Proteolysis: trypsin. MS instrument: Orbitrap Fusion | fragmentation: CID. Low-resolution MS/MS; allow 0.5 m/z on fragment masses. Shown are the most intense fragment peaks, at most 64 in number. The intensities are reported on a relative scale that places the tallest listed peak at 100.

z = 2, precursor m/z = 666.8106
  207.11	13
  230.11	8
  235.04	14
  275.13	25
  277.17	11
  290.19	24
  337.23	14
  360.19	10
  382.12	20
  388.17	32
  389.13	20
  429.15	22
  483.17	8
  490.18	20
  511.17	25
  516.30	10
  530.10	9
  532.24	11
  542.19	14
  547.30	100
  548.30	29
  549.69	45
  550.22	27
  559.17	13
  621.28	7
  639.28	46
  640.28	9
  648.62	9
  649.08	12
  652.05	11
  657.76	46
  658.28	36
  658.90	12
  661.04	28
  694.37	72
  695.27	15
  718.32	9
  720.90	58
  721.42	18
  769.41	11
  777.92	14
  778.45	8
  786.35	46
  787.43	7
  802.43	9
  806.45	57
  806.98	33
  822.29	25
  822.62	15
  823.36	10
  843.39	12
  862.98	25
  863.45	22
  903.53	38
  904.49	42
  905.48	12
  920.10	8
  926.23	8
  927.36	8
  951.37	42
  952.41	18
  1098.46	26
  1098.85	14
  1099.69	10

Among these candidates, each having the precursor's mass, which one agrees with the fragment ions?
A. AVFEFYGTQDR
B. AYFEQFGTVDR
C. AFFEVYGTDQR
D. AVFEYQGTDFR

The peptide is AYFEQFGTVDR (B). Ion matches (b and y): 1 for A, 15 for B, 0 for C and 0 for D.

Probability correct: 99%
Peak identities:
m/z 207.11: a2+
m/z 235.04: b2+
m/z 290.19: y2+
m/z 382.12: b3+
m/z 483.17: a4+
m/z 490.18: y4+
m/z 511.17: b4+
m/z 547.30: y5+
m/z 548.30: y5+ isotope
m/z 549.69: y9++
m/z 621.28: b5-H2O+
m/z 639.28: b5+
m/z 640.28: b5+ isotope
m/z 657.76: parent-H2O++
m/z 694.37: y6+
m/z 695.27: y6+ isotope
m/z 769.41: b6-NH3+
m/z 786.35: b6+
m/z 787.43: b6+ isotope
m/z 822.29: y7+
m/z 843.39: b7+
m/z 926.23: b8-H2O+
m/z 927.36: b8-NH3+
m/z 951.37: y8+
m/z 952.41: y8+ isotope
m/z 1098.46: y9+